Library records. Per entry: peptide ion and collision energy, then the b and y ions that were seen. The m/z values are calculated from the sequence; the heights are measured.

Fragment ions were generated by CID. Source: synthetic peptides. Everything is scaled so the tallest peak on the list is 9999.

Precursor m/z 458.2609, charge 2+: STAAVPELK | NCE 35
[147.11, 104] <y1>; [189.09, 2800] <b2>
[260.12, 1438] <b3>; [260.20, 1438] <y2>
[293.18, 48] <y5^2>; [328.70, 14] <y6^2>
[331.16, 1774] <b4>; [364.22, 1398] <y7^2>
[389.24, 60] <y3>; [414.74, 369] <y8^2>
[430.23, 3169] <b5>; [486.29, 6435] <y4>
[527.28, 52] <b6>; [585.36, 3589] <y5>
[656.33, 4528] <b7>; [656.40, 4528] <y6>
[727.43, 9999] <y7>; [769.41, 299] <b8>
[828.48, 15] <y8>

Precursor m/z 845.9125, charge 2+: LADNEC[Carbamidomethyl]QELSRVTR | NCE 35
[276.17, 121] <y2>; [300.16, 42] <b3>
[375.24, 259] <y3>; [414.20, 26] <b4>
[430.75, 73] <y7^2>; [494.78, 135] <y8^2>
[531.34, 142] <y4>; [543.24, 144] <b5>
[574.80, 1766] <y9^2>; [618.37, 117] <y5>
[639.32, 252] <y10^2>; [658.80, 52] <b11^2>
[696.34, 9999] <y11^2>; [703.27, 74] <b6>
[708.33, 37] <b12^2>; [731.45, 667] <y6>
[753.85, 999] <y12^2>; [789.37, 253] <y13^2>
[831.33, 222] <b7>; [860.49, 52] <y7>
[960.37, 134] <b8>; [988.55, 47] <y8>
[1073.46, 40] <b9>; [1148.58, 86] <y9>
[1160.49, 28] <b10>; [1277.63, 4] <y10>
[1316.59, 172] <b11>; [1415.66, 124] <b12>
[1506.70, 12] <y12>; [1516.71, 386] <b13>

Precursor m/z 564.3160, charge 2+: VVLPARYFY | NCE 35
[182.08, 315] <y1>; [199.14, 2275] <b2>
[312.23, 2549] <b3>; [329.15, 171] <y2>
[400.24, 30] <b7^2>; [408.71, 1583] <y6^2>
[465.25, 6845] <y7^2>; [473.78, 949] <b8^2>
[480.32, 43] <b5>; [492.21, 87] <y3>
[514.78, 47] <y8^2>; [636.42, 161] <b6>
[648.31, 103] <y4>; [719.35, 145] <y5>
[799.48, 252] <b7>; [816.40, 9999] <y6>
[929.49, 3381] <y7>; [946.55, 1359] <b8>
[1028.56, 55] <y8>

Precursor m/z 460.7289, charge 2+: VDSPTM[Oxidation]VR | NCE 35
[175.12, 504] <y1>; [215.10, 3427] <b2>
[261.64, 80] <y4^2>; [274.19, 1033] <y2>
[302.13, 2237] <b3>; [310.17, 1043] <y5^2>
[353.68, 9999] <y6^2>; [399.19, 75] <b4>
[411.19, 517] <y7^2>; [421.22, 308] <y3>
[500.24, 72] <b5>; [522.27, 763] <y4>
[619.32, 4428] <y5>; [647.27, 301] <b6>
[706.36, 8764] <y6>; [746.34, 301] <b7>
[821.38, 707] <y7>

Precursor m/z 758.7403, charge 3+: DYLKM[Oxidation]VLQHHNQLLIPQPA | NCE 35
[279.10, 2] <b2>; [315.17, 45] <y3>
[334.16, 1] <b5^2>; [392.18, 9] <b3>
[412.22, 969] <y4>; [440.24, 15] <b7^2>
[504.27, 51] <b8^2>; [520.28, 11] <b4>
[525.30, 142] <y5>; [634.35, 30] <y11^2>
[638.39, 59] <y6>; [641.32, 50] <b10^2>
[667.31, 52] <b5>; [698.35, 62] <b11^2>
[698.38, 62] <y12^2>; [751.47, 44] <y7>
[762.37, 7] <b12^2>; [766.38, 13] <b6>
[804.45, 24] <y14^2>; [818.92, 70] <b13^2>
[875.46, 857] <b14^2>; [932.00, 9672] <b15^2>
[942.02, 31] <y16^2>; [980.53, 212] <b16^2>
[993.57, 16] <y9>; [998.56, 27] <y17^2>
[1007.52, 39] <b8>; [1044.56, 9999] <b17^2>
[1080.09, 6] <y18^2>; [1130.63, 12] <y10>
[1144.58, 23] <b9>; [1267.69, 2] <y11>
[1281.64, 5] <b10>; [1523.74, 2] <b12>
[1636.83, 1] <b13>; [1754.94, 2] <y15>

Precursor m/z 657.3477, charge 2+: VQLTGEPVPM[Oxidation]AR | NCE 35
[228.13, 1229] <b2>; [246.16, 74] <y2>
[341.22, 825] <b3>; [393.19, 50] <y3>
[408.21, 11] <y7^2>; [436.72, 20] <y8^2>
[442.27, 754] <b4>; [487.24, 14] <y9^2>
[490.24, 5078] <y4>; [499.29, 308] <b5>
[543.78, 1404] <y10^2>; [589.31, 166] <y5>
[607.81, 321] <y11^2>; [628.33, 4890] <b6>
[686.37, 9999] <y6>; [725.38, 99] <b7>
[815.41, 895] <y7>; [824.45, 3481] <b8>
[872.43, 2634] <y8>; [921.50, 30] <b9>
[973.48, 2588] <y9>; [1068.54, 165] <b10>
[1086.56, 2702] <y10>; [1139.58, 143] <b11>
[1214.62, 5] <y11>

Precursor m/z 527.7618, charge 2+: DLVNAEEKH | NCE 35
[156.08, 1466] <y1>; [229.12, 5029] <b2>
[271.63, 24] <y4^2>; [284.17, 1091] <y2>
[307.15, 130] <y5^2>; [328.19, 1324] <b3>
[413.71, 9184] <y7^2>; [442.23, 467] <b4>
[450.23, 266] <b8^2>; [513.27, 1019] <b5>
[542.26, 1520] <y4>; [613.29, 3371] <y5>
[642.31, 765] <b6>; [727.34, 9999] <y6>
[771.35, 1305] <b7>; [826.41, 3789] <y7>
[899.45, 594] <b8>; [939.49, 18] <y8>